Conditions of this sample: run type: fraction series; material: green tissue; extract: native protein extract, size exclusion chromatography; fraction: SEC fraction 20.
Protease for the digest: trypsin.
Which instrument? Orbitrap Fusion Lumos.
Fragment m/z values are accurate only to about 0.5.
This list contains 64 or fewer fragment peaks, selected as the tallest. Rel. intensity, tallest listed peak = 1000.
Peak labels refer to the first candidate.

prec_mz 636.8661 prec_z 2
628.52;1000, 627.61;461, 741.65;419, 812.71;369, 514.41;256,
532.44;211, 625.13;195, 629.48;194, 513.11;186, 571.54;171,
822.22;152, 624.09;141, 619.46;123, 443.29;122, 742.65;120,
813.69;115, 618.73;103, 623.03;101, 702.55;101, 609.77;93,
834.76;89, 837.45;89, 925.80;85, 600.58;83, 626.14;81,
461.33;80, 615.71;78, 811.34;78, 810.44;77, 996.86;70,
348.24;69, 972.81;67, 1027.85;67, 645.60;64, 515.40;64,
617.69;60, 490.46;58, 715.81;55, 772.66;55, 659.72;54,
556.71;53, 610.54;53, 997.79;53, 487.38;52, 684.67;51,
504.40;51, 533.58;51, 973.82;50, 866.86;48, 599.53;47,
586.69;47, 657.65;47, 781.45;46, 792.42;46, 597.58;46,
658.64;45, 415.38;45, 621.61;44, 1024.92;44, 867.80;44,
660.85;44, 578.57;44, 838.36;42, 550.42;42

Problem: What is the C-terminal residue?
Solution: Lysine, K.

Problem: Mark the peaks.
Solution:
348.24: b3
461.33: b4
504.40: a5
514.41: b5-H2O
515.40: b5-H2O M+1
532.44: b5
533.58: b5 M+1
571.54: y5
628.52: y6
629.48: y6 M+1
645.60: b6
702.55: b7
741.65: y7
742.65: y7 M+1
812.71: y8
813.69: y8 M+1
925.80: y9
996.86: y10
997.79: y10 M+1
1027.85: b10

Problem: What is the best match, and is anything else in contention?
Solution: EFALAIGPLDVK
Confidence: confident
Close rivals: none in contention

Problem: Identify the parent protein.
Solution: Serine aminopeptidase S33 domain-containing protein (SELMODRAFT_441277, D8RI76), residues 252 to 263 (other genes whose proteins hold it: 2).

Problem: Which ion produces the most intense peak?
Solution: m/z 628.52 is due to y6, that is, the last 6 residues (GPLDVK), charge 1+.

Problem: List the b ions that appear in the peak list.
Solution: b3, b4, b5, b6, b7 and b10.

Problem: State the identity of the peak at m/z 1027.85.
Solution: Peak at m/z 1027.85, assigned b10: the first 10 residues (EFALAIGPLD), charge 1+.